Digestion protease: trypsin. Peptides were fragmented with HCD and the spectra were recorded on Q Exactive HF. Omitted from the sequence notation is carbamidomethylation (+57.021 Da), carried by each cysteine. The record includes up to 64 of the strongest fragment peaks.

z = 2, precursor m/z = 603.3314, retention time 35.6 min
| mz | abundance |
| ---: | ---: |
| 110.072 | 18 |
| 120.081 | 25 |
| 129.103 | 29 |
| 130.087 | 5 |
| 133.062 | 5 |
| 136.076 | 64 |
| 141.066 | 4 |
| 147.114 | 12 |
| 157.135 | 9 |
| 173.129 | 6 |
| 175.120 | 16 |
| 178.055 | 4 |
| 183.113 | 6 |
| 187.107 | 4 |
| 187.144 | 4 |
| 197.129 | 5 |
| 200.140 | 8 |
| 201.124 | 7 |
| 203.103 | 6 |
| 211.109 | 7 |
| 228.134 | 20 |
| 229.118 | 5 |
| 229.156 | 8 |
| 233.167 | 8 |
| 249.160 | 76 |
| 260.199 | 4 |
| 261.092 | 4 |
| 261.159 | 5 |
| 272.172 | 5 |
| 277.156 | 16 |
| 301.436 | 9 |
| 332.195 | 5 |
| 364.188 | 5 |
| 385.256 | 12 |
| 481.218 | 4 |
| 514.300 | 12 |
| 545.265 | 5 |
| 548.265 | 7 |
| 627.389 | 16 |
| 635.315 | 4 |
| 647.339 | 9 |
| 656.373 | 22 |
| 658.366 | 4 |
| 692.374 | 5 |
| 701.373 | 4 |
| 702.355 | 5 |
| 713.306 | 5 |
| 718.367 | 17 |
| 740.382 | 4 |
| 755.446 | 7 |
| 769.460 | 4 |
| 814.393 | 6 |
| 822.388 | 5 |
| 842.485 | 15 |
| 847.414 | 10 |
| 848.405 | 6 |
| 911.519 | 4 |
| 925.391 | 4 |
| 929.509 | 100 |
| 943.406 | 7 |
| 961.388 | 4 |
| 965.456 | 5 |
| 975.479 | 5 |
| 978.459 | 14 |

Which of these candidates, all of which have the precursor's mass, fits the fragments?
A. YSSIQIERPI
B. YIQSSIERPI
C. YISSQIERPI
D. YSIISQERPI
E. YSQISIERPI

Candidate C.

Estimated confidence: 0.99
Explained peaks:
m/z 229.156: y2
m/z 385.256: y3
m/z 514.300: y4
m/z 627.389: y5
m/z 755.446: y6
m/z 842.485: y7
m/z 929.509: y8
m/z 277.156: b2
m/z 364.188: b3
m/z 692.374: b6
m/z 249.160: a2
m/z 173.129: internal IS-28
m/z 183.113: internal IS-18
m/z 201.124: internal IS
m/z 136.076: immonium Y